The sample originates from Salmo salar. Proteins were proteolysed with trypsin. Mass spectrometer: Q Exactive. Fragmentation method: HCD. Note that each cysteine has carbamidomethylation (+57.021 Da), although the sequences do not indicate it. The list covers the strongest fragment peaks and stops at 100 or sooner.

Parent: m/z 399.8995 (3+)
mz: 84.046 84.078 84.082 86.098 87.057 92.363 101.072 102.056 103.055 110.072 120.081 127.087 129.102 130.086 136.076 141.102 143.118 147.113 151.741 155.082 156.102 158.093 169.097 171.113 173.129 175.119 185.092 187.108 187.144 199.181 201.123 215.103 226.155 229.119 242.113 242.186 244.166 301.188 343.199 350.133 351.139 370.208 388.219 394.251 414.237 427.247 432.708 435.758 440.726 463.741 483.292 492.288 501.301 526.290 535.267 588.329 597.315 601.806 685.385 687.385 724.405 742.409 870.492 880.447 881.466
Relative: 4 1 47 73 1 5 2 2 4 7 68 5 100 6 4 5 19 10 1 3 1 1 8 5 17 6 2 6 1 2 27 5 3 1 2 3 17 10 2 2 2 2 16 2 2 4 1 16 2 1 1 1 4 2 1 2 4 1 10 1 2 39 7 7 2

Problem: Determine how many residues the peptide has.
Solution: 12 residues in total.

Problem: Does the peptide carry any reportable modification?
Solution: None to report.

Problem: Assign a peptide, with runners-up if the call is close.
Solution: VDIKGPSISGPK (confidence 99%)

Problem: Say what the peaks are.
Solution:
84.082  imm. K-NH3
86.098  imm. L/I
129.102  y1-H2O
130.086  y1-NH3
147.113  y1
187.108  a2
215.103  b2
226.155  y2-H2O
242.113  internal-GPS
244.166  y2
301.188  y3
343.199  y7 2+
370.208  y4-H2O
388.219  y4
414.237  internal-DIKG
427.247  y9-NH3 2+
435.758  y9 2+
483.292  y5-H2O
501.301  y5
526.290  b11 2+
588.329  y6
685.385  y7
724.405  y8-H2O
742.409  y8
870.492  y9